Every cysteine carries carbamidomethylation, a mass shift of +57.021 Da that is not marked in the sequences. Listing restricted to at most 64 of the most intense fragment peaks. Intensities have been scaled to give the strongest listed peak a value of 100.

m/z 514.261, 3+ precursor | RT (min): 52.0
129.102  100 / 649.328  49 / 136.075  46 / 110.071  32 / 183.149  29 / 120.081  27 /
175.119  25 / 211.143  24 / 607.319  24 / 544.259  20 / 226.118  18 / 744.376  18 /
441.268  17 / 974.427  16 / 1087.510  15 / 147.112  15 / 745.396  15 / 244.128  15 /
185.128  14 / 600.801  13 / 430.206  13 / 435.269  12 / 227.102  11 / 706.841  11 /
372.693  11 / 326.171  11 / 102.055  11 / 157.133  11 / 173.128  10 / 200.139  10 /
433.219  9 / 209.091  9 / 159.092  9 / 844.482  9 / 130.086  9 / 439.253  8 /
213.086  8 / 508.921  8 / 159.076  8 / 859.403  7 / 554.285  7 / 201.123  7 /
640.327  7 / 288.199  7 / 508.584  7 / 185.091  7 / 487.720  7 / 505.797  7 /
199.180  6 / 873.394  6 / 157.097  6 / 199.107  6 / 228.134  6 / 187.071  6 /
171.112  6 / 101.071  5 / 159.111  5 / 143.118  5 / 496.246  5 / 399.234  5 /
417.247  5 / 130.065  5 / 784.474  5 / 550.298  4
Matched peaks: Imm-H = 110.071, Imm-F = 120.081, y1 = 175.119, int. PL-CO = 183.149, int. DP-CO = 185.091, int. PL = 211.143, int. DP = 213.086, b2-H2O = 226.118, b2-NH3 = 227.102, b2 = 244.128, y2 = 288.199, int. DPL = 326.171, y6++ = 372.693, y7++ = 430.206, y11+++ = 433.219, y3 = 435.269, int. DPLL = 439.253, y8++ = 487.720, b9++ = 496.246, precursor-NH3+++ = 508.584, precursor-NH3+++ isotope = 508.921, y9++ = 544.259, y4 = 550.298, y10++ = 600.801, y5 = 607.319, y11-H2O++ = 640.327, y11++ = 649.328, y12++ = 706.841, y6 = 744.376, y7 = 859.403, y8 = 974.427, y9 = 1087.510
Proposed peptides:
#1 KDPLLDDHGDFIR	near certain
Modifications: none
Formula: C68H105N19O22
Bond coverage: 12 of 12
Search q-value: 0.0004
Neutral mass: 1539.761 Da
Peptide ends: one end was not made by the enzyme
Residues whose order the peaks leave open: none

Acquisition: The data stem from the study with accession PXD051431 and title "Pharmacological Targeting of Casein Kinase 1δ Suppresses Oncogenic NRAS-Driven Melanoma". The biological material was derived from Homo sapiens. Recorded for this sample: material: cells; treatment: bait: FLAG-S-USP46; extract: tandem affinity purification (anti-FLAG then S-protein). Enzyme: trypsin. Which instrument and fragmentation? Q Exactive and HCD.